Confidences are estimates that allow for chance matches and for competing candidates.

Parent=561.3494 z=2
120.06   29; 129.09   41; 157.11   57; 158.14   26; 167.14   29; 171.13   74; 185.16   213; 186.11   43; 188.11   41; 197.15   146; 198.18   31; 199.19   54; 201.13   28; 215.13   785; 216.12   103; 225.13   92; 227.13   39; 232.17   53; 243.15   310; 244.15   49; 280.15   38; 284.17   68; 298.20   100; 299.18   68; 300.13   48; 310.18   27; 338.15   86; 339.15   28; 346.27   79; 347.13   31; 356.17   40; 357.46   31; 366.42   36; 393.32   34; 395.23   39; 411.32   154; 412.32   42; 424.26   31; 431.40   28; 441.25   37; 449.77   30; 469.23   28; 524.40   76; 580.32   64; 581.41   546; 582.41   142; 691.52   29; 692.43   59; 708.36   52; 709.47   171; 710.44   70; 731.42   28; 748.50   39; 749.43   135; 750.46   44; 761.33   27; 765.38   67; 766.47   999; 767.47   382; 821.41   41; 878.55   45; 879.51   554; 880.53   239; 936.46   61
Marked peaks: {"185.16": "y1", "298.20": "y2", "411.32": "y3", "524.40": "y4", "581.41": "y5", "709.47": "y6", "766.47": "y7", "879.51": "y8", "243.15": "b2", "356.17": "b3", "167.14": "y1-H2O", "393.32": "y3-H2O", "692.43": "y6-NH3", "748.50": "y7-H2O", "749.43": "y7-NH3", "225.13": "b2-H2O", "338.15": "b3-H2O", "395.23": "b4-H2O", "580.32": "b6-H2O", "215.13": "a2", "412.32": "y3 iso1", "582.41": "y5 iso1", "710.44": "y6 iso1", "750.46": "y7-NH3 iso1", "767.47": "y7 iso1", "880.53": "y8 iso1"}
Candidates:
1. ELLGQGLLLR[Label:13C(6)15N(4)] (prob. 99%)
PTMs: a heavy SILAC label on R10
Theoretical neutral mass: 1120.6844 Da
Precursor neutral mass: 1120.684 Da

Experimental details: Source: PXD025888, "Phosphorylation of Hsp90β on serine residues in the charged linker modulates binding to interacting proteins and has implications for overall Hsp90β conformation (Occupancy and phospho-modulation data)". Sample source (organism): Homo sapiens. Data were collected on Orbitrap Fusion. Low-resolution MS/MS; allow 0.5 m/z on fragment masses.